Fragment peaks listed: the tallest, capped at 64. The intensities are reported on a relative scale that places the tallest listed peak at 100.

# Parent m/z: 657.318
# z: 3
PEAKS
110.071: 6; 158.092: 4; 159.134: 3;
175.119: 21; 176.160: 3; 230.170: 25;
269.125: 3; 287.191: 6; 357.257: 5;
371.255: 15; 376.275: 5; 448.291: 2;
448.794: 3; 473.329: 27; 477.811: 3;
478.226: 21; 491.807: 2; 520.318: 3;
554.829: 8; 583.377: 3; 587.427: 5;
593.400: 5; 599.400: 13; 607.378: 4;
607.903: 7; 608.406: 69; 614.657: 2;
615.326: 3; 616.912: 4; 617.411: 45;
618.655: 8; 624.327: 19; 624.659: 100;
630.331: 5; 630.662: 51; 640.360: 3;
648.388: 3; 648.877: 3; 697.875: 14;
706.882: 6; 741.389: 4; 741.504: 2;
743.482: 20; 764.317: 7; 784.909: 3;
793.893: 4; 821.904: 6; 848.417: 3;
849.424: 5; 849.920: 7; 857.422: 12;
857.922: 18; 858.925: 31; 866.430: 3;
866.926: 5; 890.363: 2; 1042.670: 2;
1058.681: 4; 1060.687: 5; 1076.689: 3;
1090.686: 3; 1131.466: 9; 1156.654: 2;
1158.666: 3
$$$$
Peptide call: (+229.16)-GPK(+229.16)PGSGS(+79.97)GGGDSSER (confidence 0.98)
Modified residues: a TMT 6/10/11-plex tag on the N-terminus, a TMT 6/10/11-plex tag on K3 and phosphorylation on S8; Monoisotopic mass: 1968.9308 Da; Share of listed intensity explained: 38%; Cleavages seen: 8 of 15; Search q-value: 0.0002; From protein: Family with sequence similarity 83, member H (Fam83h, A0A0G2K8J4); Taxon: Rattus norvegicus; Observed mass: 1968.932 Da
Fragment matches:
175.119: y1
478.226: y4
764.317: y8
287.191: b1
741.504: b3
371.255: b3²⁺
448.291: b5²⁺
491.807: b6²⁺
520.318: b7²⁺
158.092: y1-NH3
890.363: y10-H3PO4
1131.466: y13-H3PO4
554.829: b8-H3PO4²⁺
640.360: b11-H3PO4²⁺
697.875: b12-H3PO4²⁺
741.389: b13-H3PO4²⁺
784.909: b14-H3PO4²⁺
849.424: b15-H3PO4²⁺
624.659: parent-H3PO4³⁺
230.170: whole tag
849.920: b15-H3PO4²⁺ M+1

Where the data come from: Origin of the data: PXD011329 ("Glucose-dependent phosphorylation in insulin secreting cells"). The sample originates from Rattus norvegicus. Conditions of this sample: strain: INS-1E; material: cell lysate; medium: Krebs-Ringer bicarbonate HEPES buffer; extract: TiO2 phosphopeptide-enriched; multiplexed conditions: high glucose 16.7 mM and low glucose 2.5 mM at 5, 30 and 60 min. Protein digestion was performed with trypsin. For these measurements the instrument was LTQ Orbitrap Elite.